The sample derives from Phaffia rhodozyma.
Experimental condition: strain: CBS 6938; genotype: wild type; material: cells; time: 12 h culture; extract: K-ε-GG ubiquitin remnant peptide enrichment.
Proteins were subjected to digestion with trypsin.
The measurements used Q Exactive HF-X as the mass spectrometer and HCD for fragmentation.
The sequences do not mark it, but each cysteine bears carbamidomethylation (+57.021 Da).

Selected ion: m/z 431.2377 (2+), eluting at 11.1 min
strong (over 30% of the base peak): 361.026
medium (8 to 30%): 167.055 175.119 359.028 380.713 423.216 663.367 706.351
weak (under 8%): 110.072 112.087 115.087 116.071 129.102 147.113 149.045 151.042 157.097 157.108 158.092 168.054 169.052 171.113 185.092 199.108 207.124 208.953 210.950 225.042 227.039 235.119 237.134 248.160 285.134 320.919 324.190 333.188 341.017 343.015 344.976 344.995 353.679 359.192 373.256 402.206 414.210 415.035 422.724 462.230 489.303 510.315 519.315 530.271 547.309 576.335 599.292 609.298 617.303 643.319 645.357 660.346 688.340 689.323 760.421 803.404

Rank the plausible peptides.
#1 TPSSLQTK, probability 99%

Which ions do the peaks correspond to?
- y1-18, 129.10
- y1, 147.11
- a2, 171.11
- b2, 199.11
- y2, 248.16
- y3-17, 359.19
- y7(2+), 380.71
- precursor-17(2+), 422.72
- y4, 489.30
- y5, 576.34
- y6-18, 645.36
- y6, 663.37
- y7, 760.42
Likely also present: RPFESAR (2+), giving y1 175.12, y3 333.19, y4 462.23, b4 530.27, y5 609.30, b5 617.30, b6 688.34, y6 706.35